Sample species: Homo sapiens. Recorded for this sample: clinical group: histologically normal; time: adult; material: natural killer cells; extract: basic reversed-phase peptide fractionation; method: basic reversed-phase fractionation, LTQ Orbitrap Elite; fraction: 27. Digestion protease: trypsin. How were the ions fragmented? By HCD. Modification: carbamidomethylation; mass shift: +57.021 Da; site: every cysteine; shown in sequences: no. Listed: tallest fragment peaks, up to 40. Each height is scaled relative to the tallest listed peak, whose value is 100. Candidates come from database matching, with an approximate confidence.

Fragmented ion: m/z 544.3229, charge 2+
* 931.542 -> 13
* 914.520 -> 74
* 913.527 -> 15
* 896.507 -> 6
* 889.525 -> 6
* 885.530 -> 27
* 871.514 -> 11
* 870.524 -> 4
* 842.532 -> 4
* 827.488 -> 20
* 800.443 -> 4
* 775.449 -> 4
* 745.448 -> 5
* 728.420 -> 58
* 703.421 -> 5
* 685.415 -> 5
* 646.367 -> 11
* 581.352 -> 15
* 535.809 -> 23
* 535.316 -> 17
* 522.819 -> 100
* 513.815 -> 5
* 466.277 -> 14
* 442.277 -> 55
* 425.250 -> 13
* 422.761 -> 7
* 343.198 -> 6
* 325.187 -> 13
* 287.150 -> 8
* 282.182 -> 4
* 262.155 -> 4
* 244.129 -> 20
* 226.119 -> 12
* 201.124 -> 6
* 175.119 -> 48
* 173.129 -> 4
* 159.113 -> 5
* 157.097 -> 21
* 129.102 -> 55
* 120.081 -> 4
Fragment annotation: 175.119: y1+; 442.277: y4+; 745.448: y6+; 422.761: y7++; 931.542: y8+; 466.277: y8++; 157.097: b1+; 244.129: b2+; 343.198: b3+; 646.367: b5+; 800.443: b7+; 913.527: b8+; 425.250: y4-NH3+; 581.352: y5-NH3+; 728.420: y6-NH3+; 827.488: y7-NH3+; 914.520: y8-NH3+; 226.119: b2-H2O+; 325.187: b3-H2O+; 896.507: b8-NH3+; 129.102: a1+; 885.530: a8+; 535.316: p-H2O++; 535.809: p-NH3++; 120.081: F immonium
Proposed peptide: [Carbamyl]-ISVFRPGLR
Assignment confidence: almost certain
Formula: C49H82N16O12; Calculated monoisotopic mass: 1086.6298 Da; Precursor mass error: +1.3 ppm; Intensity explained: 76%; From protein: Single-stranded DNA-binding protein, mitochondrial (SSBP1, Q04837); Residues: 87-95; Measured neutral mass: 1086.631 Da